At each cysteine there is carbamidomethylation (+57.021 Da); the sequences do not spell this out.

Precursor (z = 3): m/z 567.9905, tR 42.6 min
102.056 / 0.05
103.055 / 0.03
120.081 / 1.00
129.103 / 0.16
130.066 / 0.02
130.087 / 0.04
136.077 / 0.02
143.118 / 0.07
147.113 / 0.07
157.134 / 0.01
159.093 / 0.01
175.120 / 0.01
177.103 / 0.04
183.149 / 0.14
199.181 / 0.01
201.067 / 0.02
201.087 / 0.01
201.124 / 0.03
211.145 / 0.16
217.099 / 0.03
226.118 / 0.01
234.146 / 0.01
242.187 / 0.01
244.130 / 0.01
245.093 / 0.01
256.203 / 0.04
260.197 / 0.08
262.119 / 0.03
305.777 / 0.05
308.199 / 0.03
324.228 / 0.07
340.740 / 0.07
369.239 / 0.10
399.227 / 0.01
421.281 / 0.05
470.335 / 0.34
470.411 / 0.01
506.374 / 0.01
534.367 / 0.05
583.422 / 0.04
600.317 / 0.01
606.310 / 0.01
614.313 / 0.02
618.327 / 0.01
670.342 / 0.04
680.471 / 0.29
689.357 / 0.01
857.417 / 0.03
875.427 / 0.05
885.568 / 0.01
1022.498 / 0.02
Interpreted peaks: 147.11 y1; 260.20 y2; 470.34 y4; 583.42 y5; 680.47 y6; 340.74 y6^2; 262.12 b2; 618.33 b5; 689.36 b6; 875.43 b8; 1022.50 b9; 129.10 y1-H2O; 130.09 y1-NH3; 242.19 y2-H2O; 245.09 b2-NH3; 600.32 b5-H2O; 857.42 b8-H2O; 183.15 int(PL-CO); 201.09 int(AE); 211.15 int(PL); 244.13 int(DK); 308.20 int(PLP); 324.23 int(LPL); 421.28 int(PLPL); 534.37 int(PLPLL); 102.06 imm. E; 120.08 imm. F
Call: FNDKLAEGFPLPLLK
P(correct): 0.99
Could also be: none
Chemical formula: C82H128N18O21; Monoisotopic mass: 1700.9501 Da; Error: -0.3 ppm; Explained intensity: 82%; From protein: Lipopolysaccharide-binding protein (LBP, P18428); Taxon: Homo sapiens; Neutral mass: 1700.950 Da; Stretches of unproven order: F1-N2, D3-L5, E7-G8, P12-L13

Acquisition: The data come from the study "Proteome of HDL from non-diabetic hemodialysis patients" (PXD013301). The sample was taken from Homo sapiens. The study characterises the protein composition of HDL particles isolated from plasma of non-diabetic hemodialysis patients and compares it with HDL from healthy potential kidney donors. Label-free quantification identifies HDL proteins that are more or less abundant in hemodialysis patients. Sample details: material: HDL from plasma; clinical group: hemodialysis, non-diabetic. The digest was prepared with trypsin. The instrument was Q Exactive.